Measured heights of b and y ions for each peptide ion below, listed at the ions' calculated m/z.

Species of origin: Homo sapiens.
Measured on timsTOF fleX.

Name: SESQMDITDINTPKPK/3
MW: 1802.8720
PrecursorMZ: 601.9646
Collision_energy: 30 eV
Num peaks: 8
797.488 100 y7
892.372 29 b8
912.515 22 y8
1007.399 56 b9
1013.563 69 y9
1120.483 82 b10
1126.647 62 y10
1241.674 78 y11

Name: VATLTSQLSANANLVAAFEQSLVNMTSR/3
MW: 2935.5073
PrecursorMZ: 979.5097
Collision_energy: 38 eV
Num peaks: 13
814.467 27 b8
820.435 48 y7
833.435 52 y15 2+
890.457 57 y16 2+
901.499 13 b9
907.467 27 y8
972.536 100 b10
1018.515 75 y19 2+
1035.525 66 y9
1062.031 78 y20 2+
1086.579 78 b11
1118.573 45 y21 2+
1164.568 16 y10

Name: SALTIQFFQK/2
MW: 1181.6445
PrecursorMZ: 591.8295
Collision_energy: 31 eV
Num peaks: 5
761.419 72 b7
810.451 60 y6
908.488 43 b8
911.499 100 y7
1024.583 88 y8

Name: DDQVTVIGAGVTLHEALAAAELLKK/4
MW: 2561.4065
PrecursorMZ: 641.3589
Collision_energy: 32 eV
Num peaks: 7
703.867 100 b14 2+
768.389 47 b15 2+
832.491 17 y16 2+
843.530 55 y8
896.520 40 y18 2+
953.062 85 y19 2+
1027.651 72 y10

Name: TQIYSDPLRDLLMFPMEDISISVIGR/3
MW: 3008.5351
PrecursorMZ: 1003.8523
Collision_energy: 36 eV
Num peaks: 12
595.296 40 b10 2+
708.320 56 b6
732.382 70 y13 2+
847.435 11 b14 2+
895.961 24 b15 2+
910.986 10 y16 2+
918.457 100 b8
959.552 34 y9
961.481 52 b16 2+
968.500 23 y17 2+
1074.558 28 b9
1088.595 54 y10

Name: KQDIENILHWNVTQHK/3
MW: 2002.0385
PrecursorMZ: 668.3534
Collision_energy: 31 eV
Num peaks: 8
728.357 34 b6
873.950 13 y14 2+
912.469 10 y7
928.974 58 b15 2+
937.979 100 y15 2+
954.525 49 b8
1049.528 25 y8
1091.584 12 b9

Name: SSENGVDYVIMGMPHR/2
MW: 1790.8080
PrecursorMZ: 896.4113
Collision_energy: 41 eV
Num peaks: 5
852.337 23 b8
940.486 67 y8
951.405 27 b9
1064.490 100 b10
1103.549 79 y9

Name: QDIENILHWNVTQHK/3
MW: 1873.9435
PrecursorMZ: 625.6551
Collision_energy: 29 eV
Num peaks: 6
816.436 99 y13 2+
873.950 69 y14 2+
912.469 39 y7
963.489 51 b8
1049.528 100 y8
1162.612 76 y9

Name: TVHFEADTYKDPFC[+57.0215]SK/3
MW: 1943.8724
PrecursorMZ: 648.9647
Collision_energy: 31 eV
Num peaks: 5
872.885 100 y14 2+
881.419 79 y7
899.891 74 b15 2+
901.405 33 b8
1044.482 77 y8

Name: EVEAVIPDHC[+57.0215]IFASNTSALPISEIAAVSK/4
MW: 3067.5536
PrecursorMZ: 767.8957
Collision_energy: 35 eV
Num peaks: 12
693.896 5 y14 2+
705.840 15 b12 2+
829.952 6 y17 2+
841.896 31 b15 2+
892.420 17 b16 2+
917.530 7 y9
971.454 35 b18 2+
1014.583 100 y10
1027.996 20 b19 2+
1127.667 7 y11
1198.704 11 y12
1285.736 12 y13

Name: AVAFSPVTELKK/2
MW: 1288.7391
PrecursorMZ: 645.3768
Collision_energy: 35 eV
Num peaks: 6
773.419 30 b8
901.535 100 y8
902.462 22 b9
1048.604 51 y9
1119.641 48 y10
1143.641 51 b11

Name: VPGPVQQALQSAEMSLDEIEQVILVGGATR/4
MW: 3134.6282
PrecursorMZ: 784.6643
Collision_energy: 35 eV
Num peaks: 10
786.483 44 y8
890.509 47 b9
915.985 75 y17 2+
980.506 84 y18 2+
1013.610 18 y10
1018.568 100 b10
1105.600 86 b11
1123.570 70 y21 2+
1142.653 21 y11
1176.637 77 b12